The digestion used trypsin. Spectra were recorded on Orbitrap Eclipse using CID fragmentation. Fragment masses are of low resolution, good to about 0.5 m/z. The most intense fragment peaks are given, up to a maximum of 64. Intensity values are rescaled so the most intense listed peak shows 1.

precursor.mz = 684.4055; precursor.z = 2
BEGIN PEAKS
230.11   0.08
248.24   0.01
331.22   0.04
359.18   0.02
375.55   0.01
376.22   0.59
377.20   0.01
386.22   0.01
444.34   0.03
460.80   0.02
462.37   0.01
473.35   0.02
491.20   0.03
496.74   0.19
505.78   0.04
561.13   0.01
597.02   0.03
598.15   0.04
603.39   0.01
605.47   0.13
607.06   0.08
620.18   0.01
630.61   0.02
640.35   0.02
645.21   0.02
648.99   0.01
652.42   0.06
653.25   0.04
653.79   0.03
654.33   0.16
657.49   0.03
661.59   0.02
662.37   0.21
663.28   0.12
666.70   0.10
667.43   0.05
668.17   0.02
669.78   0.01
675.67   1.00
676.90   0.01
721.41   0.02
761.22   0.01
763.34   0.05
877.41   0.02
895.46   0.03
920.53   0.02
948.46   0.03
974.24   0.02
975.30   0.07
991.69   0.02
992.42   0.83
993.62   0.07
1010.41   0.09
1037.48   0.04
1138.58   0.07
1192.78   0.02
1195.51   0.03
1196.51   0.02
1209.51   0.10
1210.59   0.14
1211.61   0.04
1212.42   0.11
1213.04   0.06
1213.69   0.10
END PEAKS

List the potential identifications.
(+229.16)-TIYRNDK(+229.16)
Estimated probability: 99%

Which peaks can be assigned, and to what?
675.67 is prec-H2O++, 992.42 is b6, 376.22 is y1, 496.74 is b6++, 993.62 is b6 M+1, 763.34 is b4, 1037.48 is y6, 331.22 is b1, 491.20 is y2, 444.34 is b2, 877.41 is b5, 377.20 is y1 M+1

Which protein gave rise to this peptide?
Ras-related protein Rab-3A (Rab3a, P63011), residues 63 to 69.

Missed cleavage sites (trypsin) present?
1 found, after R4.

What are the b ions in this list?
b1, b2, b4, b5 and b6.

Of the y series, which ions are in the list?
y1, y2 and y6.